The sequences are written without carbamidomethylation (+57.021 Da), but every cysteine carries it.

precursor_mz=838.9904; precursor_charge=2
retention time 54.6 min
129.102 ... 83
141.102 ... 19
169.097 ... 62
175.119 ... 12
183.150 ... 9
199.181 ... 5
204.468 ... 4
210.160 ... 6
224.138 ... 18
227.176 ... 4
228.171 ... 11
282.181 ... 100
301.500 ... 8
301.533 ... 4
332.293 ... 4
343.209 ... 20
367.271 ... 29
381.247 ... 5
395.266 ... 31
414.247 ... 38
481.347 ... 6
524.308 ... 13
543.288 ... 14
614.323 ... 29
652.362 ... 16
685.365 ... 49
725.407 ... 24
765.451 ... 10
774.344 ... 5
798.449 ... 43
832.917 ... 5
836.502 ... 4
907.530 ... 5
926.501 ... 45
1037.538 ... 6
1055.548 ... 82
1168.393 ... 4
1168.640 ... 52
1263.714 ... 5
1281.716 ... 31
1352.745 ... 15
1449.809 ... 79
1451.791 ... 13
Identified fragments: 175.119 y1; 343.209 y3; 414.247 y4; 543.288 y5; 614.323 y6; 685.365 y7; 798.449 y8; 926.501 y9; 1055.548 y10; 1168.640 y11; 1281.716 y12; 1352.745 y13; 1449.809 y14; 725.407 y14++; 228.171 b2; 1037.538 y10-H2O; 210.160 b2-H2O; 141.102 int PA-CO; 169.097 int PA; 199.181 int LI-CO; 227.176 int LI; 282.181 int PAL; 381.247 int VPAL; 395.266 int PALI; 524.308 int PALIE; 652.362 int PALIEQ
Potential peptides:
#1 KVPALIEQLAAEAPAR (high)
Modifications: none
Explained intensity: 79%
Stretches of unproven order: K1-V2, P14-A15

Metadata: The sample originates from Streptomyces peucetius subsp. caesius. The industrial Streptomyces peucetius strain G001 was engineered with aclarubicin and rhodomycin pathway genes and a dnrS deletion to produce N,N-dimethylated anthracyclines. Label-free quantitative proteomics of the engineered strain MAG304, grown in E1 medium and harvested after 2, 3 or 4 days, was used to check whether the P450 DoxA is abundant enough. Enzyme used for proteolysis: trypsin. Fragmentation was carried out by HCD, with Q Exactive HF as the instrument.